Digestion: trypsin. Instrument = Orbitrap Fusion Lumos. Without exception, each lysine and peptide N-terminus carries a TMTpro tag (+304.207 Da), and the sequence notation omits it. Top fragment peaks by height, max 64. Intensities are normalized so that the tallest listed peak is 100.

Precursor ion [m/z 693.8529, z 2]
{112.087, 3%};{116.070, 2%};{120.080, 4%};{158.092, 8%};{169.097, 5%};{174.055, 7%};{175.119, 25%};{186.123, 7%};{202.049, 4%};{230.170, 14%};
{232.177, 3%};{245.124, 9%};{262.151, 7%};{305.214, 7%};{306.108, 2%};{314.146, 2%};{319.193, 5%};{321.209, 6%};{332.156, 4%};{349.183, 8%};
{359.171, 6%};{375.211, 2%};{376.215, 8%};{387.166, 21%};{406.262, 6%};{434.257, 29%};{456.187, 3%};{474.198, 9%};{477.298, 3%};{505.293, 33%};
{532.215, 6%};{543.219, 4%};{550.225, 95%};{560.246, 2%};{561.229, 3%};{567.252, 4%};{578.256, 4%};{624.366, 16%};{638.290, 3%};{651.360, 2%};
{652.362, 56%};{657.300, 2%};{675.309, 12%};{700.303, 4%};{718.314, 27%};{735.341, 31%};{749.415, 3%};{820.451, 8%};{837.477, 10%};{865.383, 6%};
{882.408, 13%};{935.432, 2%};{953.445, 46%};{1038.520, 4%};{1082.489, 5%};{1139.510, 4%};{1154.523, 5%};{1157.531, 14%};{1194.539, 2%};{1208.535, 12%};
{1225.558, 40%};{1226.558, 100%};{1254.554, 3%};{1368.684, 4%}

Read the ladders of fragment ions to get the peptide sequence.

The precursor at m/z 693.8529, charge 2+, has a neutral mass of 1385.691 Da.

From a start of water plus a proton (19.018), the y ions read from the C-terminal end:
y1 175.119: +156.101 = R
y2 262.151: +87.032 = S
y3 349.183: +87.032 = S
y? 567.252: +218.069 = possibly A + M(+15.99), or M + S
y? 638.290: +71.038 = A
y? 735.341: +97.051 = P
y? 882.408: +147.067 = F
y? 953.445: +71.037 = A
From the final y ion to the full peptide (MH+): 433.25 = E with the terminal +304.21

b ladder from the N-terminus, baseline proton = 1.007:
b1 434.257: +433.250 = E with the terminal +304.21
b2 505.293: +71.036 = A
b3 652.362: +147.069 = F
b4 749.415: +97.053 = P
b5 820.451: +71.036 = A
b? 1038.520: +218.069 = possibly A + M(+15.99), or M + S
From the end of the b ladder to the whole peptide (MH+, less water): 330.17 = a stretch that the mass alone does not identify

Putting the steps together: EAFPA<218.069>SSR. This is not a full sequence.

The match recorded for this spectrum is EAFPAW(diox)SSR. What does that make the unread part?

The gap of 218.069 is W(diox), calculated 218.069.
Total: 1385.690 Da calculated, 1385.691 Da from the precursor.

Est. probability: 90%
Peak labels: imm(R-NH3) (112.087); imm(F) (120.080); y1-NH3 (158.092); internal PA (169.097); y1 (175.119); y2-NH3 (245.124); y2 (262.151); cleaved tag (305.214); internal W(diox)S (306.108); y3-NH3 (332.156); y3 (349.183); y6-H2O++ (359.171); internal PAW(diox) (387.166); a1 (406.262); b1 (434.257); internal PAW(diox)S (474.198); a2 (477.298); b2 (505.293); y4-NH3 (550.225); internal PAW(diox)SS (561.229); y4 (567.252); a3 (624.366); y5 (638.290); b3 (652.362); y6-NH3 (718.314); y6 (735.341); b4 (749.415); b5 (820.451); y7-NH3 (865.383); y7 (882.408); y8-H2O (935.432); y8 (953.445); b6 (1038.520)